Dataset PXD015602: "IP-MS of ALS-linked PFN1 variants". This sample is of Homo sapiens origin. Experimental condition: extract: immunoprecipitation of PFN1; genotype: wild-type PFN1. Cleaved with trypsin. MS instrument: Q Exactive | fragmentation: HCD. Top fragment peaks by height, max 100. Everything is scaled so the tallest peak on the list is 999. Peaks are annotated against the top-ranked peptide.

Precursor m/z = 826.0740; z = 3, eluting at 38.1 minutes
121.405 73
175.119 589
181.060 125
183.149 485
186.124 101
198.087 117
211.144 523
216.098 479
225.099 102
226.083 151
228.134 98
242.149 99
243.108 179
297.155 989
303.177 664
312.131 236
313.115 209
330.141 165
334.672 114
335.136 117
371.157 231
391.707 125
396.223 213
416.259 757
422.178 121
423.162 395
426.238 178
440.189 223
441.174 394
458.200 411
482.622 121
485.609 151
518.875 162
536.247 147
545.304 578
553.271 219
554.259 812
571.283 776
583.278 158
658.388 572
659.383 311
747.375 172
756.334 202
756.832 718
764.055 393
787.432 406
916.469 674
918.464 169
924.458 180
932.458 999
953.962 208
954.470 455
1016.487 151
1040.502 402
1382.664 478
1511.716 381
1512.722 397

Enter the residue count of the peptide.
The peptide has 22 residues.

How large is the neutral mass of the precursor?
2475.200 Da [(m/z − 1.00728) × 3].

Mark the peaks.
b9-17: 932.458
internal PAQ: 297.155
b5: 554.259
y3: 416.259
y7: 916.469
y2: 303.177
y1: 175.119
y4: 545.304
y5: 658.388
internal LP: 211.144
internal LP-28: 183.149
internal SQ: 216.098
y12-17: 1382.664
y6: 787.432
b4-18: 423.162
b4: 441.174
internal NSQ-18: 312.131
internal PAQV: 396.223
b3: 313.115
internal QN: 243.108
internal SQLP: 426.238
internal NSQ: 330.141
b2: 226.083
b5-18: 536.247
a2: 198.087
internal QL: 242.149
internal QV: 228.134

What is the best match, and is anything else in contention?
[-17.0265]-QNSQLPAQVQNGPSQEELEIQR
Posterior probability: 99%
Next best: none in contention